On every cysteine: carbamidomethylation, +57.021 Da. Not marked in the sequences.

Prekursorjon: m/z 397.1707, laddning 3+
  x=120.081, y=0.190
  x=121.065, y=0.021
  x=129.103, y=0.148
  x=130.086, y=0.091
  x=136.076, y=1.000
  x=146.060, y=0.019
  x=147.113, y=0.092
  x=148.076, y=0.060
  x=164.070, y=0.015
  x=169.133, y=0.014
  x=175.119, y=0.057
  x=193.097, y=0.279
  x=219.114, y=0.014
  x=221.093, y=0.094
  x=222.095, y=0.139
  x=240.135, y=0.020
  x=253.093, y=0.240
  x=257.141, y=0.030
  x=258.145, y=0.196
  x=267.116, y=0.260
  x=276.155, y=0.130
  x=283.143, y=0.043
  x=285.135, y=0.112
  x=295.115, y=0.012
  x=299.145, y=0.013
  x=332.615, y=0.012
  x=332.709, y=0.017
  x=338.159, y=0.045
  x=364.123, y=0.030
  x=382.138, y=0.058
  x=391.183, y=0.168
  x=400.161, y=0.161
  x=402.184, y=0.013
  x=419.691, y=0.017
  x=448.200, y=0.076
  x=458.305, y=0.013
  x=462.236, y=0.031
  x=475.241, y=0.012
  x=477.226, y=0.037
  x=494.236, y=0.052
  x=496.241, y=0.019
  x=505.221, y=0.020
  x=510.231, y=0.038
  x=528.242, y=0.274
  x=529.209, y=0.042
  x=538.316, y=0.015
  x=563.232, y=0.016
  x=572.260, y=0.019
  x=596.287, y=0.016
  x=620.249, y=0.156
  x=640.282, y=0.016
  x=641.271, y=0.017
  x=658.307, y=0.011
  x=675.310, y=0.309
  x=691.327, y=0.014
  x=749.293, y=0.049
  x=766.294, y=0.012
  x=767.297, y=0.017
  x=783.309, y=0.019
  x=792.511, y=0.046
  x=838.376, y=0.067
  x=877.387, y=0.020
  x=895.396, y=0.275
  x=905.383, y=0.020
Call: MYGYFHDEK [very strong]
Mods: none
Elemental formula: C55H72N12O16S
Calculated monoisotopic mass: 1188.4910 Da
Precursor mass error: -0.6 ppm
Matched intensity: 81%
Cleavages seen: 7 of 8
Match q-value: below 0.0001
Neutral mass: 1188.490 Da
Residues whose order the peaks leave open: M1-Y2
Labelled peaks:
147.113 y1 +K
276.155 y2 +E
391.183 y3 +D
528.242 y4 +H
675.310 y5 +F
338.159 y5++
838.376 y6 +Y
419.691 y6++
895.396 y7 +G
448.200 y7++
295.115 b2 +MY
129.103 y1-H2O
130.086 y1-NH3
258.145 y2-H2O
510.231 y4-H2O
877.387 y7-H2O
267.116 a2
193.097 int(YG-CO)
221.093 int(YG)
253.093 int(HD)
257.141 int(FH-CO)
285.135 int(FH)
364.123 int(HDE-H2O)
382.138 int(HDE)
400.161 int(FHD)
505.221 int(GYFH)
529.209 int(FHDE)
120.081 immonium F
136.076 immonium Y

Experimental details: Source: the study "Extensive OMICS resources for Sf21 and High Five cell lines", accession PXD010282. Species listed for the study: Spodoptera frugiperda and Trichoplusia ni. Experimental condition: strain: High Five; material: cells; extract: tryptic peptides, high pH reversed-phase prefractionated; method: MaxQuant Andromeda peak list, HCD FTMS. Digest: trypsin. Where isotope peaks gave a fragment's charge, it was converted to its singly charged m/z.